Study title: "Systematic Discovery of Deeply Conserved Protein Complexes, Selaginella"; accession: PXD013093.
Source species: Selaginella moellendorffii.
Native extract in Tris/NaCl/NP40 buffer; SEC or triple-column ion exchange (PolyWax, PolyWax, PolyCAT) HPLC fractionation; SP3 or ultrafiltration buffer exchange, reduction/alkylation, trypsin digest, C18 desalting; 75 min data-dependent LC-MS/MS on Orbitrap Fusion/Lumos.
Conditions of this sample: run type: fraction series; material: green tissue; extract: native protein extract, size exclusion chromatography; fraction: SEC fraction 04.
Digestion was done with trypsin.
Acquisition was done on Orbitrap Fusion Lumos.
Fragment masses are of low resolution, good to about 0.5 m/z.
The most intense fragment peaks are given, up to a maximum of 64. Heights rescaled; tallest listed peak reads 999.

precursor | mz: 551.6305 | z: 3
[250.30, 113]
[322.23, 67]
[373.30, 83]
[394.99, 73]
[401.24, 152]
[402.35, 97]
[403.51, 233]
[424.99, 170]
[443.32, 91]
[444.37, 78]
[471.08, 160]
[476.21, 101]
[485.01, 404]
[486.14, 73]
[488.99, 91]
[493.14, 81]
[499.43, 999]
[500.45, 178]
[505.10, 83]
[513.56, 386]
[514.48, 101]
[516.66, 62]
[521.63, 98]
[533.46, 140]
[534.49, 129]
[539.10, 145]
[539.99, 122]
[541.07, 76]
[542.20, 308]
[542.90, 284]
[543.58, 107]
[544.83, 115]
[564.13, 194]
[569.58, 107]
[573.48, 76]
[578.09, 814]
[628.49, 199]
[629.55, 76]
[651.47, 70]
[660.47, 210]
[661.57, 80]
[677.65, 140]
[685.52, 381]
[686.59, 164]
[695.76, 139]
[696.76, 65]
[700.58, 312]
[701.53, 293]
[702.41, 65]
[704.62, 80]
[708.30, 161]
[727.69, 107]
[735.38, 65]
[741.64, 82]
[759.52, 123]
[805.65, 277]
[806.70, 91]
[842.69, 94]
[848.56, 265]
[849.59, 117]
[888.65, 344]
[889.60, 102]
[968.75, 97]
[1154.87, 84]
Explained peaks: y4++ = 250.30, y3 = 402.35, b7++ = 403.51, y7++ = 424.99, b8++ = 485.01, y8++ = 488.99, y4 = 499.43, y4 M+1 = 500.45, b9++ = 513.56, b10++ = 578.09, y5 = 628.49, y5 M+1 = 629.55, b6 = 677.65, y6 = 685.52, y6 M+1 = 686.59, b7 = 805.65, b7 M+1 = 806.70, y7 = 848.56, y7 M+1 = 849.59, b8 = 968.75
Peptide call: ALEHLLQYGEPNIR, probability 0.99
Mods: none
Molecular formula: C74H117N21O22
Calculated monoisotopic mass: 1651.8682 Da
Error: +0.9 ppm
Cleavages seen: 6 of 13
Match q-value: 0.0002
Order not fixed by the main ion series: A1-L6, N12-R14